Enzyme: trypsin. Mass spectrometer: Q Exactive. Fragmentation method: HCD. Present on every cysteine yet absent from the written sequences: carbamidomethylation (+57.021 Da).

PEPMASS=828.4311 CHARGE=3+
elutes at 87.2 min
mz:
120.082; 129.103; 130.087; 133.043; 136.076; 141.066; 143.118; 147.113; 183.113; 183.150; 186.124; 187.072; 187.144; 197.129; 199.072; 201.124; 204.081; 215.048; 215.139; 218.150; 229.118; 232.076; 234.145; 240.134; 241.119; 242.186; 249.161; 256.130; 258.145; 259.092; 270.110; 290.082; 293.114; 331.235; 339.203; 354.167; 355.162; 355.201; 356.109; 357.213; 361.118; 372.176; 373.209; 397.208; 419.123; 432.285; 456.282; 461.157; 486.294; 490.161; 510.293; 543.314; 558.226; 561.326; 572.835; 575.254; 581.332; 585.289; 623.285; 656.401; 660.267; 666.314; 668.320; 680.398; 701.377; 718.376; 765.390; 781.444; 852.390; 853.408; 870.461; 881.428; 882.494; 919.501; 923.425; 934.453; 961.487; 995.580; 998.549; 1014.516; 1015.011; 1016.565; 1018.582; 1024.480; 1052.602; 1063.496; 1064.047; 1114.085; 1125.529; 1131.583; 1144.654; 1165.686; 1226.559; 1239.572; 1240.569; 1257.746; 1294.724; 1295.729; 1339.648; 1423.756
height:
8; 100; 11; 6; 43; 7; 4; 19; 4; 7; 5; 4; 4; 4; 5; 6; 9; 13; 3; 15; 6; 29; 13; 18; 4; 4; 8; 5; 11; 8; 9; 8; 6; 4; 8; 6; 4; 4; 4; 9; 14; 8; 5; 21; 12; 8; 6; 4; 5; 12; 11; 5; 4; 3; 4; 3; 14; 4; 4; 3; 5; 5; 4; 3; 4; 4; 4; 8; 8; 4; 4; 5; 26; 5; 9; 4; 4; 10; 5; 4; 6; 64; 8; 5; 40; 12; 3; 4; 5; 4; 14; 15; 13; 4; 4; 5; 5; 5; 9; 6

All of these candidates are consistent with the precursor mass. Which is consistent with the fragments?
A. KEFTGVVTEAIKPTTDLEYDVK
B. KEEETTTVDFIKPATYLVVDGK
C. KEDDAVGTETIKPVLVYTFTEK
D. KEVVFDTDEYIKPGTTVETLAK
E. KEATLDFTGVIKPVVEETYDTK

KEVVFDTDEYIKPGTTVETLAK, option D. Matched b and y ions stand at 3 for A, 2 for B, 3 for C, 19 for D and 3 for E.

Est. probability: 90%
Ion assignments:
120.082 → immonium F
129.103 → y1-H2O
130.087 → y1-NH3
136.076 → immonium Y
147.113 → y1
201.124 → y2-NH3
218.150 → y2
240.134 → b2-H2O
241.119 → b2-NH3
256.130 → PGT internal
258.145 → b2
331.235 → y3
339.203 → b3-H2O
357.213 → b3
432.285 → y4
456.282 → b4
543.314 → y5-H2O
561.326 → y5
572.835 → y11²⁺
585.289 → PGTTVE internal
718.376 → b6
934.453 → b8
998.549 → y10-H2O
1014.516 → y18²⁺
1015.011 → y18²⁺ isotope
1016.565 → y10
1063.496 → b9
1064.047 → y19²⁺
1144.654 → y11
1226.559 → b10
1257.746 → y12
1339.648 → b11